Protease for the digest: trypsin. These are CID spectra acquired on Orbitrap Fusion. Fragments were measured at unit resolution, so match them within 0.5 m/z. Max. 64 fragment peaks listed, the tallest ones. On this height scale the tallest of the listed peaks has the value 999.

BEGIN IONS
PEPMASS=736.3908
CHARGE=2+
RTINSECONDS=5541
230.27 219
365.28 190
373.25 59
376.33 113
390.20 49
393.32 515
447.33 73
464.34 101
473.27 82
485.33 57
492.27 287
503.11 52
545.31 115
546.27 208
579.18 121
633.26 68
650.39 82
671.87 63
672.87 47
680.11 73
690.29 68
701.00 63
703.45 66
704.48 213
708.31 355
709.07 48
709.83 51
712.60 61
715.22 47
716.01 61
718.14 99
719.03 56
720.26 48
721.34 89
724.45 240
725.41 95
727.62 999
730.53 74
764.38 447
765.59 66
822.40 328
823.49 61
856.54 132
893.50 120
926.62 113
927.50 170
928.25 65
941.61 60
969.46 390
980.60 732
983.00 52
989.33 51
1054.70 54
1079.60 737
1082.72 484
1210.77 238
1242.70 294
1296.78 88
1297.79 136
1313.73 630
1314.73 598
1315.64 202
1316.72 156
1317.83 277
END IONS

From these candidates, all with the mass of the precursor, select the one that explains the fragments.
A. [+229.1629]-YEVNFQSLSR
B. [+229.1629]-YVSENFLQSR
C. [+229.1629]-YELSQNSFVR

B, namely [+229.1629]-YVSENFLQSR. Matched b and y ions: 4 for A, 17 for B and 3 for C.

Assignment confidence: firm
Matched peaks: 727.62 [precursor-18^2+] | 1079.60 [y9] | 980.60 [y8] | 393.32 [b1] | 1082.72 [b7] | 764.38 [y6] | 969.46 [b6] | 708.31 [b4] | 822.40 [b5] | 492.27 [b2] | 1210.77 [b8] | 365.28 [a1] | 1297.79 [b9] | 579.18 [b3] | 893.50 [y7] | 464.34 [a2] | 650.39 [y5] | 447.33 [y7^2+] | 690.29 [b4-18] | 633.26 [y5-17] | 823.49 [b5 13C] | 941.61 [a6] | 373.25 [y3-17] | 485.33 [y4-18] | 1054.70 [a7] | 390.20 [y3]